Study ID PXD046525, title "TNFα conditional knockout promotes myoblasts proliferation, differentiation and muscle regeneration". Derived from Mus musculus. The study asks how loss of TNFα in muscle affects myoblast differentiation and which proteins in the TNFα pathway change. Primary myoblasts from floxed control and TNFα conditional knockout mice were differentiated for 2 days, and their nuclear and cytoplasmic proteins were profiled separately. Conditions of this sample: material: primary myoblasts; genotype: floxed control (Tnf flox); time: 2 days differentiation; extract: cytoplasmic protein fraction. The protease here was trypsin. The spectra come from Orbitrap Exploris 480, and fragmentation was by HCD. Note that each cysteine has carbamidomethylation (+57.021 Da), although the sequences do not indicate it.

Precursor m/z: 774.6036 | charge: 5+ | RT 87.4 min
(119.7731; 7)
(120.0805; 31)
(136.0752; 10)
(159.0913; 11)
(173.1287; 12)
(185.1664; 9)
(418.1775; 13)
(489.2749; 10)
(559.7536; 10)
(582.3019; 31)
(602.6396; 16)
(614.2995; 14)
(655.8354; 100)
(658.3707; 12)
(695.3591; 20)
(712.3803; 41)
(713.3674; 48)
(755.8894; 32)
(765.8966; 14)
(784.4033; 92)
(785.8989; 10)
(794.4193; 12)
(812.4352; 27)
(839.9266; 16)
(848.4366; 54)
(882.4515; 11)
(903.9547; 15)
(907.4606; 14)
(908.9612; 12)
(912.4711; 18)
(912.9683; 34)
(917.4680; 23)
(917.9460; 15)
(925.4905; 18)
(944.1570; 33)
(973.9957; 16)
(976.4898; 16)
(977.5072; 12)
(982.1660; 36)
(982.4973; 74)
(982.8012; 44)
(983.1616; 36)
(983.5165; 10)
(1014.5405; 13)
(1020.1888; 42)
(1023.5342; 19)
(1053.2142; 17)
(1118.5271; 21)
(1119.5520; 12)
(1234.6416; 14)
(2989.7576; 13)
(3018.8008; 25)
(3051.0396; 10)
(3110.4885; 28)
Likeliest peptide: LGSCPVVVLN(+0.98)GESAIHQALVQQGSIFADRPPFASFR
Confidence: 75%
Peak assignments: {"489.2749": "y8^2+", "582.3019": "y10^2+", "655.8354": "y11^2+", "712.3803": "y12^2+", "755.8894": "y13^2+", "784.4033": "y14^2+", "848.4366": "y15^2+", "912.4711": "y16^2+", "982.1660": "y27^3+", "418.1775": "b4", "614.2995": "b6", "713.3674": "b7", "812.4352": "b8", "917.4680": "b18^2+", "973.9957": "b19^2+", "1023.5342": "b20^2+", "839.9266": "y15-NH3^2+", "903.9547": "y16-NH3^2+", "1234.6416": "y22-NH3^2+", "695.3591": "b7-H2O", "794.4193": "b8-H2O", "908.9612": "b18-NH3^2+", "1014.5405": "b20-H2O^2+", "120.0805": "immonium F", "912.9683": "y16^2+ isotope", "982.4973": "y27^3+ isotope"}